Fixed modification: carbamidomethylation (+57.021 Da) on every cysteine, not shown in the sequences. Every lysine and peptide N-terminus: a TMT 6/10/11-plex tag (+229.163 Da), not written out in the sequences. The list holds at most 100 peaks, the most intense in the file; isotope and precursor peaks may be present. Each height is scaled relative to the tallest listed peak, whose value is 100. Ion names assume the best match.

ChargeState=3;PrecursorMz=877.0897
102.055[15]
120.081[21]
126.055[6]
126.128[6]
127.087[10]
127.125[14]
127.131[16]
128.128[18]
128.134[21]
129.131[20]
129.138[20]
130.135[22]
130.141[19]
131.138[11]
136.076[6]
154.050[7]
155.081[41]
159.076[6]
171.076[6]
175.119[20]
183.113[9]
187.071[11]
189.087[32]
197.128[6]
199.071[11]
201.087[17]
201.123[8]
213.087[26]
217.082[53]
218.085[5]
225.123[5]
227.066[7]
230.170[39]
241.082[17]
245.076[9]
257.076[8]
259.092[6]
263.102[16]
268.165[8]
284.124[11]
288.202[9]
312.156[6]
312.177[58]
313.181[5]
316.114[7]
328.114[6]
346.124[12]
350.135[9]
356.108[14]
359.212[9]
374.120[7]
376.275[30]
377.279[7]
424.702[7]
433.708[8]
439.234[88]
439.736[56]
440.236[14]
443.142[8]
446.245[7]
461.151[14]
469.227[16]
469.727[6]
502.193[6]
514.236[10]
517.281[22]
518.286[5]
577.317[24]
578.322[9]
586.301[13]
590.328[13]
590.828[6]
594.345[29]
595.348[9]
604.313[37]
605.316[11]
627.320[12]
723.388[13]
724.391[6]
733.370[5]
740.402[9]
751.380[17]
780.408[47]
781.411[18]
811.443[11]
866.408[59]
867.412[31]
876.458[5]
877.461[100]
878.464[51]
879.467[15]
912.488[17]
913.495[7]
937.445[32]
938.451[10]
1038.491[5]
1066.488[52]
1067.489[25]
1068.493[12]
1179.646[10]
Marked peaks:
| m/z | ion |
|---|---|
| 376.275 | y1 |
| 594.345 | y2 |
| 723.388 | y3 |
| 780.408 | y4 |
| 439.234 | y5^2 |
| 359.212 | b1 |
| 446.245 | b2 |
| 517.281 | b3 |
| 604.313 | b4 |
| 751.380 | b5 |
| 866.408 | b6 |
| 937.445 | b7 |
| 1066.488 | b8 |
| 577.317 | y2-17 |
| 586.301 | b4-18 |
| 733.370 | b5-18 |
| 1038.491 | a8 |
| 127.087 | internal PG-28 |
| 155.081 | internal PG |
| 159.076 | internal SA |
| 183.113 | internal IS-18 |
| 187.071 | internal DA |
| 189.087 | internal SE-28 |
| 199.071 | internal SE-18 |
| 201.087 | internal AE |
| 201.123 | internal IS |
| 217.082 | internal SE |
| 227.066 | internal ED-18 |
| 241.082 | internal EE-18 |
| 245.076 | internal ED |
| 259.092 | internal EE |
| 263.102 | internal FD |
| 268.165 | internal IPG |
| 284.124 | internal PGE |
| 316.114 | internal DAE |
| 328.114 | internal SEE-18 |
| 346.124 | internal SEE |
| 350.135 | internal SFD |
| 356.108 | internal EED-18 |
| 374.120 | internal EED |
| 461.151 | internal SEED |
| 502.193 | internal PGEW(diox) |
| 102.055 | Imm-E |
| 120.081 | Imm-F |
| 230.170 | cleaved tag |
| 126.128 | reporter ion |
| 127.125 | reporter ion |
| 127.131 | reporter ion |
| 128.128 | reporter ion |
| 128.134 | reporter ion |
| 129.131 | reporter ion |
| 129.138 | reporter ion |
| 130.135 | reporter ion |
| 130.141 | reporter ion |
| 131.138 | reporter ion |
| 218.085 | internal SE 13C |
| 377.279 | y1 13C |
| 439.736 | y5^2 13C |
| 440.236 | y5^2 13C2 |
| 518.286 | b3 13C |
| 578.322 | y2-17 13C |
| 595.348 | y2 13C |
| 605.316 | b4 13C |
| 724.391 | y3 13C |
| 781.411 | y4 13C |
| 867.412 | b6 13C |
| 938.451 | b7 13C |
| 1067.489 | b8 13C |
| 1068.493 | b8 13C2 |
Candidate peptides:
- ESASFDAEISEEDIPGEW(diox)K	good
PTMs: dioxidation on W18; Formula: C109[13C]8H175N23[15N]2O43; Theoretical neutral mass: 2628.2485 Da; Intensity explained: 73%; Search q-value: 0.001; Measured neutral mass: 2628.247 Da

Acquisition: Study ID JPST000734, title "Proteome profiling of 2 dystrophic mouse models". Source species: Mus musculus. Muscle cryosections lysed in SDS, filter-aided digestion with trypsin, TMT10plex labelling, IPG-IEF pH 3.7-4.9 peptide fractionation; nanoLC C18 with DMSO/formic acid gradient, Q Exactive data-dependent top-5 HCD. Sample conditions: strain: C57BL/6 background; material: tibialis anterior muscle; health: mixed: healthy and Duchenne muscular dystrophy models; time: 16 weeks of age; multiplexed genotypes: wild type, mdx, mdx52 (3 mice each); fraction: IEF fraction 06. Proteins were cut into peptides with trypsin. Instrument and fragmentation method: Q Exactive, HCD.